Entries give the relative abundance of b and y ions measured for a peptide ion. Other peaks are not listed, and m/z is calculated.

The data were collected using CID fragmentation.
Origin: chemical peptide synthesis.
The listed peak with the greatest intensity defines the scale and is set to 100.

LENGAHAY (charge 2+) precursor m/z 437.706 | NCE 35
182.081 (5) [y1], 243.134 (45) [b2], 253.118 (3) [y2], 316.643 (2) [y6^2], 347.169 (4) [b7^2]
357.177 (6) [b3], 390.177 (3) [y3], 414.198 (1) [b4], 461.214 (2) [y4], 518.236 (12) [y5]
622.294 (4) [b6], 632.279 (100) [y6], 693.331 (5) [b7], 761.321 (9) [y7]

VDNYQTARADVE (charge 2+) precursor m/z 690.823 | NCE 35
215.103 (1) [b2], 247.129 (9) [y2], 329.146 (6) [b3], 362.156 (2) [y3], 433.193 (5) [y4]
445.222 (3) [y8^2], 474.730 (3) [b8^2], 492.209 (8) [b4], 510.249 (5) [b9^2], 567.762 (82) [b10^2]
583.775 (7) [y10^2], 589.294 (23) [y5], 617.297 (100) [b11^2], 620.267 (11) [b5], 641.289 (8) [y11^2]
660.331 (30) [y6], 721.315 (3) [b6], 761.379 (33) [y7], 792.352 (5) [b7], 889.437 (26) [y8]
948.453 (20) [b8], 1019.490 (14) [b9], 1052.501 (13) [y9], 1134.517 (37) [b10], 1166.544 (3) [y10]
1233.586 (10) [b11], 1281.571 (1) [y11]

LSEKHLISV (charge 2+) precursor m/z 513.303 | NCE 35
201.123 (14) [b2], 205.118 (49) [y2], 284.676 (3) [y5^2], 318.202 (7) [y3], 348.724 (1) [y6^2]
354.706 (11) [b6^2], 411.248 (64) [b7^2], 413.245 (14) [y7^2], 431.286 (14) [y4], 454.764 (93) [b8^2]
456.761 (36) [y8^2], 458.261 (4) [b4], 568.345 (5) [y5], 595.320 (7) [b5], 696.440 (11) [y6]
708.404 (44) [b6], 821.488 (100) [b7], 825.483 (14) [y7], 908.520 (4) [b8], 912.515 (5) [y8]

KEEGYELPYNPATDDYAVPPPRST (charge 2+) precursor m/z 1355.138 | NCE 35
460.251 (3) [y4], 557.304 (6) [y5], 607.272 (2) [b5], 654.357 (100) [y6], 736.315 (5) [b6]
753.425 (4) [y7], 824.462 (3) [y8], 849.399 (19) [b7], 946.452 (1) [b8], 987.526 (30) [y9]
1102.553 (19) [y10], 1109.515 (6) [b9], 1217.580 (5) [y11], 1223.558 (17) [b10], 1252.092 (2) [b22^2]
1295.608 (2) [b23^2], 1318.627 (4) [y12], 1320.611 (2) [b11], 1389.664 (2) [y13], 1391.648 (2) [b12]
1486.717 (31) [y14], 1492.695 (2) [b13], 1600.760 (7) [y15], 1607.722 (9) [b14], 1722.749 (11) [b15]
1763.823 (2) [y16], 1860.876 (40) [y17], 1885.813 (1) [b16], 1956.850 (3) [b17], 1973.960 (7) [y18]

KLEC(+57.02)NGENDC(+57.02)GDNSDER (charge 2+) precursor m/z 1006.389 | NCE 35
304.162 (27) [y2], 371.229 (3) [b3], 419.188 (3) [y3], 506.221 (5) [y4], 610.737 (2) [b10^2]
620.263 (57) [y5], 639.248 (1) [b11^2], 645.302 (3) [b5], 702.324 (1) [b6], 735.290 (7) [y6]
792.312 (21) [y7], 821.279 (2) [y14^2], 831.367 (13) [b7], 885.800 (4) [y15^2], 942.342 (8) [y16^2]
945.409 (8) [b8], 952.343 (100) [y8], 1060.436 (65) [b9], 1067.369 (19) [y9], 1181.412 (37) [y10]
1220.467 (4) [b10], 1277.489 (2) [b11], 1310.455 (6) [y11], 1367.476 (22) [y12], 1392.516 (57) [b12]
1481.519 (10) [y13], 1506.558 (4) [b13], 1593.590 (1) [b14], 1641.550 (13) [y14], 1708.617 (44) [b15]
1770.593 (7) [y15], 1837.660 (7) [b16], 1883.677 (4) [y16]

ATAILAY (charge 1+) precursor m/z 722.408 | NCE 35
253.118 (1) [y2], 357.213 (14) [b4], 366.202 (3) [y3], 470.297 (35) [b5], 479.286 (3) [y4]
541.334 (100) [b6], 550.324 (2) [y5]

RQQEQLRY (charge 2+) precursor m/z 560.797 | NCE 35
285.167 (10) [b2], 413.226 (20) [b3], 451.266 (10) [y3], 470.260 (100) [b7^2], 542.268 (100) [b4]
579.325 (60) [y4], 670.327 (70) [b5], 708.367 (10) [y5], 783.411 (70) [b6], 836.426 (20) [y6]
964.485 (30) [y7]

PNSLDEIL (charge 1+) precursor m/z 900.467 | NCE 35
299.135 (7) [b3], 412.219 (9) [b4], 527.246 (62) [b5], 602.340 (3) [y5], 656.289 (51) [b6]
689.372 (3) [y6], 769.373 (100) [b7], 803.415 (2) [y7]

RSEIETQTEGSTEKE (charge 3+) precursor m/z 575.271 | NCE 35
276.155 (9) [y2], 358.682 (6) [b6^2], 390.175 (3) [y7^2], 405.198 (5) [y3], 422.712 (6) [b7^2]
440.698 (9) [y8^2], 473.235 (14) [b8^2], 486.267 (6) [b4], 504.728 (3) [y9^2], 506.246 (8) [y4]
537.757 (20) [b9^2], 555.251 (11) [y10^2], 566.267 (11) [b10^2], 593.278 (5) [y5], 609.784 (5) [b11^2]
615.310 (18) [b5], 650.299 (31) [y6], 660.307 (3) [b12^2], 716.357 (26) [b6], 724.829 (25) [b13^2]
779.342 (17) [y7], 788.876 (100) [b14^2], 844.416 (9) [b7], 880.389 (11) [y8], 945.464 (5) [b8]

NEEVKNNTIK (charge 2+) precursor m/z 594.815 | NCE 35
244.093 (72) [b2], 260.197 (11) [y2], 359.216 (3) [y6^2], 361.245 (6) [y3], 373.135 (71) [b3]
408.751 (9) [y7^2], 414.696 (3) [b7^2], 465.220 (23) [b8^2], 472.204 (31) [b4], 473.272 (35) [y8^2]
475.287 (14) [y4], 521.762 (9) [b9^2], 537.793 (48) [y9^2], 589.330 (49) [y5], 600.299 (3) [b5]
714.342 (8) [b6], 717.425 (100) [y6], 816.494 (86) [y7], 828.385 (5) [b7], 929.432 (20) [b8]
945.536 (63) [y8], 1042.516 (31) [b9]

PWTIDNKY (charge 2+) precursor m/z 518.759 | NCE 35
182.081 (26) [y1], 270.127 (3) [y4^2], 284.139 (64) [b2], 310.176 (7) [y2], 385.187 (23) [b3]
424.219 (55) [y3], 428.222 (18) [b7^2], 470.232 (7) [y7^2], 498.271 (12) [b4], 539.246 (15) [y4]
613.298 (58) [b5], 652.330 (18) [y5], 727.341 (7) [b6], 753.378 (100) [y6], 855.436 (31) [b7]
939.457 (12) [y7]

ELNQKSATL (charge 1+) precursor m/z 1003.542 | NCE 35
357.177 (4) [b3], 485.235 (22) [b4], 519.314 (27) [y5], 613.330 (27) [b5], 647.372 (17) [y6]
700.362 (44) [b6], 761.415 (26) [y7], 771.400 (87) [b7], 872.447 (100) [b8], 874.499 (10) [y8]

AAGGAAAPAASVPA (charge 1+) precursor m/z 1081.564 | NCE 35
399.199 (1) [b6], 470.236 (5) [b7], 567.289 (23) [b8], 612.335 (12) [y7], 638.326 (53) [b9]
683.372 (2) [y8], 709.363 (17) [b10], 796.395 (8) [b11], 895.463 (100) [b12], 992.516 (2) [b13]